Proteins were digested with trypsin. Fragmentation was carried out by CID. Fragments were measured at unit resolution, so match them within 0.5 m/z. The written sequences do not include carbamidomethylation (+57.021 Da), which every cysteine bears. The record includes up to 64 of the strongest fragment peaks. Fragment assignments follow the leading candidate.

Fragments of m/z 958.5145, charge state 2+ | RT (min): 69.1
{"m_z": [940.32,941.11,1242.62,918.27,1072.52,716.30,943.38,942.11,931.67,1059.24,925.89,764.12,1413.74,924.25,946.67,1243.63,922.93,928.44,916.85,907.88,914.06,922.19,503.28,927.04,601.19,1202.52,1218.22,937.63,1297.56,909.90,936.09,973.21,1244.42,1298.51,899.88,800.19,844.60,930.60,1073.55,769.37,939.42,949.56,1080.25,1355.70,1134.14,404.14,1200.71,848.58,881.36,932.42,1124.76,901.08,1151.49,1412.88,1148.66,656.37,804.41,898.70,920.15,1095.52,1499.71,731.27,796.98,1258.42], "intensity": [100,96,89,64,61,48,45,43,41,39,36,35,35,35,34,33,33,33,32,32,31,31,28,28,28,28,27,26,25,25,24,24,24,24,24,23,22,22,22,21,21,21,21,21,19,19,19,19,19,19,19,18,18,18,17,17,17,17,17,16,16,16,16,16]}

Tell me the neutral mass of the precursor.
(m/z − 1.00728) × 2 = 1915.014 Da.

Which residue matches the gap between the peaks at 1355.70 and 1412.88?
The spacing comes out at 57.18. That corresponds to glycine (G), residue mass 57.02.

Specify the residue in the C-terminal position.
Arginine, symbol R.

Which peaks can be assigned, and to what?
* 404.14 = y3 +TQR
* 503.28 = y4 +V
* 716.30 = y6 +NV
* 943.38 = y8 +NI
* 1072.52 = y9 +E
* 1242.62 = y11 +GL
* 1355.70 = y12 +L
* 1412.88 = y13 +G
* 1499.71 = y14 +S
* 922.93 = y17^2+ +PFT
* 731.27 = b8
* 1200.71 = b12
* 1413.74 = b14 +NV
* 656.37 = b7-H2O
* 1297.56 = b13-NH3
* 949.56 = prec-H2O^2+
* 1073.55 = y9 13C
* 1243.63 = y11 13C
* 1298.51 = b13-NH3 13C

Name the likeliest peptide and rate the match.
APFTSGLGLENINVVTQR
Chance of being right: 0.99